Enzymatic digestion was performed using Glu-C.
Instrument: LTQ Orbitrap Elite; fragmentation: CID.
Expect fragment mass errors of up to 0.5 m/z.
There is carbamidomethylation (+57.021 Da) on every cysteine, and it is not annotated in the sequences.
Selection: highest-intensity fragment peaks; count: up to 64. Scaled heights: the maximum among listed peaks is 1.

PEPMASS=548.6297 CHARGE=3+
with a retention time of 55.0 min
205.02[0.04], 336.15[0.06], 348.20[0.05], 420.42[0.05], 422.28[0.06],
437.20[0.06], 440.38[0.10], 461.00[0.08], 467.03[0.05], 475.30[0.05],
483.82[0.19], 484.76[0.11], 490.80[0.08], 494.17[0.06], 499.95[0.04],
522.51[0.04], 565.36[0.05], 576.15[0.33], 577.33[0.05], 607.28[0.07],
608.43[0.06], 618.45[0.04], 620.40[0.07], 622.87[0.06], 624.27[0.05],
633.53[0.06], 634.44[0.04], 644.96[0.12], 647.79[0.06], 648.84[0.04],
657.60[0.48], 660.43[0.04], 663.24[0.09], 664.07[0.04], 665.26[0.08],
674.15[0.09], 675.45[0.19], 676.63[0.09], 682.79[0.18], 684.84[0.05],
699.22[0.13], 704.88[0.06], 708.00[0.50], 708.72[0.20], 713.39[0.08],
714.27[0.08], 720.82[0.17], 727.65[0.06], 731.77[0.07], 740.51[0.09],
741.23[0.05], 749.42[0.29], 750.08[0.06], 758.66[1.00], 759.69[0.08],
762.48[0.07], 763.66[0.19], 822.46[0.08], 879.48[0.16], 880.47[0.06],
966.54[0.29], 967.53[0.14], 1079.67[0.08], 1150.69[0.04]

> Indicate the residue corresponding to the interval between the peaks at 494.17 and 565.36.
The interval measures 71.19 and matches alanine (A), residue mass 71.04.

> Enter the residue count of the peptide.
15 amino acid residues.

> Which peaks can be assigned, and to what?
205.02 → y2 +GE
420.42 → y4 +SK
675.45 → y6 +VR
879.48 → y8 +GF
440.38 → y8++
966.54 → y9 +S
483.82 → y9++
1079.67 → y10 +I
1150.69 → y11 +A
657.60 → y12++ +Y
708.00 → y13++ +T
758.66 → y14++ +T
494.17 → b4
565.36 → b5 +A
720.82 → b13++
660.43 → b6-H2O
576.15 → y5 or y11++
676.63 → y6 isotope
880.47 → y8 isotope
967.53 → y9 isotope

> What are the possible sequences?
KTTYAISGFVRSKGE
Match confidence: confident, 99%

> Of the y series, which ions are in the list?
y2, y4, y6, y8, y9, y10, y11, y12, y13 and y14.

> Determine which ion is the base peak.
m/z 758.66: y14++, the last 14 residues (TTYAISGFVRSKGE), charge 2+.

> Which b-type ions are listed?
b4, b5 and b13.

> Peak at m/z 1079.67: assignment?
It is y10 at m/z 1079.67: the last 10 residues (ISGFVRSKGE), charge 1+.